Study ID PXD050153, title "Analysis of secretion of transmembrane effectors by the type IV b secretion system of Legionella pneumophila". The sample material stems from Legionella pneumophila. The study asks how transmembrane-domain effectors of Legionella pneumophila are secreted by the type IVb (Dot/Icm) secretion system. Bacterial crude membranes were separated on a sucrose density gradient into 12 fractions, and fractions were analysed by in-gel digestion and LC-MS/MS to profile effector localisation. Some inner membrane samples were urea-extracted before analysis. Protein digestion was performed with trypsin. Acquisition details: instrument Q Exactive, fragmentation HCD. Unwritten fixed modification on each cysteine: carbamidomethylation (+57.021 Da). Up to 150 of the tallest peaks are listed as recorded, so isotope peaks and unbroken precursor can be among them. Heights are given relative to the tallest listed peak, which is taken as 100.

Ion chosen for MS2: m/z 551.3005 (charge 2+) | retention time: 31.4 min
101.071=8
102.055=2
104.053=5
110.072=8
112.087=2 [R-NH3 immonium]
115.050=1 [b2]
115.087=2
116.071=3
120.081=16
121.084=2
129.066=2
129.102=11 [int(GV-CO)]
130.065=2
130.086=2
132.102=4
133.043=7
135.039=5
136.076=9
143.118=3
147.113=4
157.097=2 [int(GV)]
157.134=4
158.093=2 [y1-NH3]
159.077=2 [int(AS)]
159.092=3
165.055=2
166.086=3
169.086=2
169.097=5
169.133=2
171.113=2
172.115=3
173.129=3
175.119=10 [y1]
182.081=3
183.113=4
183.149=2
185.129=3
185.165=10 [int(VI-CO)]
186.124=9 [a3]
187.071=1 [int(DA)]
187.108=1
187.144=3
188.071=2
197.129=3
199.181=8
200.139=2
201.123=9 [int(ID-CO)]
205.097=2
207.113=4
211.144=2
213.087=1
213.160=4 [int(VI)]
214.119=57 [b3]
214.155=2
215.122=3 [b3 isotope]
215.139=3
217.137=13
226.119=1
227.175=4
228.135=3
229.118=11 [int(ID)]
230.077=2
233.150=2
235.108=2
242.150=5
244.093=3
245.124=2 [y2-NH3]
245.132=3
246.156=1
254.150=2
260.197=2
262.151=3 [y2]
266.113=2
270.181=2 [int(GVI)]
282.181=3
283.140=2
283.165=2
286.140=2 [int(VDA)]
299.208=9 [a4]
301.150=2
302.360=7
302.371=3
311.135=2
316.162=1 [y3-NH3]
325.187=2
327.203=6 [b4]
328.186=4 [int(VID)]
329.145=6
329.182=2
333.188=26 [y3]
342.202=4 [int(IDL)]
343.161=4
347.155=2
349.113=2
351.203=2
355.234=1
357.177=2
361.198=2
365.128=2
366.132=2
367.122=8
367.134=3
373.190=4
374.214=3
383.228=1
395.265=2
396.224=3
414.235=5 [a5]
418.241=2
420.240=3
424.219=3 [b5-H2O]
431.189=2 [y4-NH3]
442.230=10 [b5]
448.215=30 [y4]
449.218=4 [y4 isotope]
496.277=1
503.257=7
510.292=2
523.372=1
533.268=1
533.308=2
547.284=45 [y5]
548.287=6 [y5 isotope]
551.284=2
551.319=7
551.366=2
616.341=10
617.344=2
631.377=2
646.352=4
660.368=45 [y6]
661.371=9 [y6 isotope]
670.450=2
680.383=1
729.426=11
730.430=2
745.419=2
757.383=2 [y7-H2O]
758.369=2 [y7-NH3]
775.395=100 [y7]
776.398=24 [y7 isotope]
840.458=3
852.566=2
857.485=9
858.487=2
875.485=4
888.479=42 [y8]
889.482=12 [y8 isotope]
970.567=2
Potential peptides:
1. GGVIDLVDASR - 99%
Mods: none
Molecular formula: C46H80N14O17
Calculated mass: 1100.5826 Da
Precursor error: +3.5 ppm
Intensity explained: 59%
Bond coverage: 9 of 10
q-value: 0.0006
Protein match: DNA-directed RNA polymerase subunit beta (rpoB, O86094)
Taxon: Legionella pneumophila
Probable co-eluting peptide: MLQLLEQAR (2+), giving 245.132 [b2] | 246.156 [y2] | 373.190 [b3] | 374.214 [y3] | 503.257 [y4] | 616.341 [y5] | 729.426 [y6] | 857.485 [y7] | 970.567 [y8]